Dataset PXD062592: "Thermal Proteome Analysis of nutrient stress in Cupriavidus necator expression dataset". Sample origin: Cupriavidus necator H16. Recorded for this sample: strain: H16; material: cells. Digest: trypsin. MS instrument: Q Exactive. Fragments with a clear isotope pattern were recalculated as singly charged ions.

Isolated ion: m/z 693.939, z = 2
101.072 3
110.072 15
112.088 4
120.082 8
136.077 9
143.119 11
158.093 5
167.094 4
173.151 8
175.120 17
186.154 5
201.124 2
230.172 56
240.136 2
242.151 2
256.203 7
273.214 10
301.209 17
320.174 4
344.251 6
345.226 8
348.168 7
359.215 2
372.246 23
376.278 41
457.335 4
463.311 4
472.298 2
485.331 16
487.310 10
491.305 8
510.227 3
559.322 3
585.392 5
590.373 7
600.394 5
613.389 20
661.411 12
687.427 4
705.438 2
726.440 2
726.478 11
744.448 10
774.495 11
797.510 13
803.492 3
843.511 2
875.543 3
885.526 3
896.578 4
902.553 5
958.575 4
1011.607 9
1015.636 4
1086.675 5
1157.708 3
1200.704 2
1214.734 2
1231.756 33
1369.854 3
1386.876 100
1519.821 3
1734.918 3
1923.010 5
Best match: (+229.16)-AALQLAVDK(+229.16) [0.99]
PTMs: a TMT 6/10/11-plex tag on the N-terminus and a TMT 6/10/11-plex tag on K9 | Molecular formula: C57[13C]8H113N13[15N]2O17 | Theoretical neutral mass: 1385.8648 Da | Bonds covered: 8 of 8 | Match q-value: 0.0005 | Protein: Aerobic-type carbon monoxide dehydrogenase homolog, large subunit (coxL2, Q0KDS2) | Neutral mass: 1385.863 Da
Assigned peaks: Q immonium 101.07, whole tag 230.17, a1 273.21, b1 301.21, a2 344.25, b2 372.25, y1 376.28, a3 457.34, b3 485.33, y2 491.31, a4 585.39, y3 590.37, b4 613.39, y4 661.41, b5 726.48, y5 774.50, b6 797.51, y6-NH3 885.53, b7 896.58, y6 902.55, b8 1011.61, y7 1015.64, y8 1086.68, precursor 1386.88